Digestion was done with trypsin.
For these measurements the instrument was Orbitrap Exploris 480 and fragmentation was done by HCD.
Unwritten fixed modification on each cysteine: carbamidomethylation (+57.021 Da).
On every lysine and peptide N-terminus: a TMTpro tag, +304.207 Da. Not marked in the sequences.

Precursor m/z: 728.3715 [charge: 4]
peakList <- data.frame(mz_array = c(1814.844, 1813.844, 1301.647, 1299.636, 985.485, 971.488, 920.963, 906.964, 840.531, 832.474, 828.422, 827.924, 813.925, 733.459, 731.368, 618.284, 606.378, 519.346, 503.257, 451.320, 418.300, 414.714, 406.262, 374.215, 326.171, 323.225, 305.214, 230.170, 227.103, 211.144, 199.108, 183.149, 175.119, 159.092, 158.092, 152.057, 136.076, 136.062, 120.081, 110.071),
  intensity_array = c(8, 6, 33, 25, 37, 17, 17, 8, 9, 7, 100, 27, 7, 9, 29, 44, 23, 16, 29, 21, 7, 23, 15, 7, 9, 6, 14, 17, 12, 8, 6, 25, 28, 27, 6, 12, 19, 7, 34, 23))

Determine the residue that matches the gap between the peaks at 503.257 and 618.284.
The gap amounts to 115.027; the matching residue is aspartate (D) at residue mass 115.027.

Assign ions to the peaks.
- immonium F, 120.081
- y(1)-NH3, 158.092
- immonium W, 159.092
- y(1), 175.119
- internal LP-CO, 183.149
- internal PE-CO, 199.108
- internal LP, 211.144
- internal PE, 227.103
- whole tag, 305.214
- internal PLD, 326.171
- y(3), 374.215
- b(1), 406.262
- y(7)++, 414.714
- y(4), 503.257
- b(2), 519.346
- b(3), 606.378
- y(5), 618.284
- y(6), 731.368
- b(11)++, 827.924
- y(7), 828.422
- b(5), 832.474
- b(12)++, 920.963
- b(13)++, 985.485

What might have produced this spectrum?
TLSPEFNERFEWELPLDEAQR - high